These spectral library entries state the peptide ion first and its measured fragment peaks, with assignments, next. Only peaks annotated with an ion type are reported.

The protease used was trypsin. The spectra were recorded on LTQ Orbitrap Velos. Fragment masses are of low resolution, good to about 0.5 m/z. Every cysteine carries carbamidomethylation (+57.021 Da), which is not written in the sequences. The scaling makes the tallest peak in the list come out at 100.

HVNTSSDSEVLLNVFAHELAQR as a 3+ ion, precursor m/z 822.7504
(1115.86 100) <y_20++>
(971.62 30) <y_8>
(753.57 19) <y_6>
(972.69 18) <y_8 isotope>
(1056.62 16) <b_10>
(1058.80 16) <y_19++>
(616.46 13) <y_5>
(1070.67 13) <y_9>
(957.45 11) <b_9>
(748.70 11) <b_14++>
(1008.38 11) <y_18++>
(1184.77 10) <y_10>
(1185.62 9) <y_10 isotope>
(1297.80 9) <y_11>
(1169.59 9) <b_11>
(863.81 8) <y_15++>
(754.57 6) <y_6 isotope>
(1170.75 6) <b_11 isotope>
(487.31 6) <y_4>
(1298.80 6) <y_11 isotope>
(1411.00 5) <y_12>
(921.41 5) <y_16++>
(528.91 5) <b_10++>
(374.38 5) <y_3>
(585.37 4) <b_11++>
Match probability: 99%

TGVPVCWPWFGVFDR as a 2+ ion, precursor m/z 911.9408
(783.61 100) <y_12++>
(1023.63 47) <y_8>
(1024.61 33) <y_8 isotope>
(1209.69 11) <y_9>
(593.41 10) <y_5>
(1210.84 9) <y_9 isotope>
(782.37 7) <b_7-H2O>
(740.50 7) <y_6>
(437.30 7) <y_3>
(1369.59 7) <y_10>
(1565.85 6) <y_12>
(685.44 6) <y_10++>
(800.53 5) <b_7>
(772.48 5) <a_7>
(1566.95 3) <y_12 isotope>
(586.32 3) <a_6>
(926.59 3) <y_7>
(454.38 3) <b_5>
(1386.80 3) <b_12>
Match probability: 99%

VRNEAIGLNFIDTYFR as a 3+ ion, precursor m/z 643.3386
(701.36 100) <y_5>
(557.93 64) <b_10++>
(814.48 62) <y_6>
(614.60 39) <b_11++>
(815.49 35) <y_6 isotope>
(683.43 34) <b_6>
(702.33 31) <y_5 isotope>
(672.07 18) <b_12++>
(853.57 17) <b_8>
(484.65 13) <b_9++>
(1114.62 13) <b_10>
(722.42 12) <b_13++ or b_7-H2O>
(740.52 11) <b_7>
(322.25 11) <y_2>
(684.49 11) <b_6 isotope>
(961.58 10) <y_7>
(796.46 10) <y_6-H2O>
(475.53 8) <b_9-H2O++>
(1075.59 8) <y_8>
(967.74 8) <b_9>
(427.18 7) <b_8++>
(485.36 7) <y_3>
(1115.61 4) <b_10 isotope>
Match probability: 99%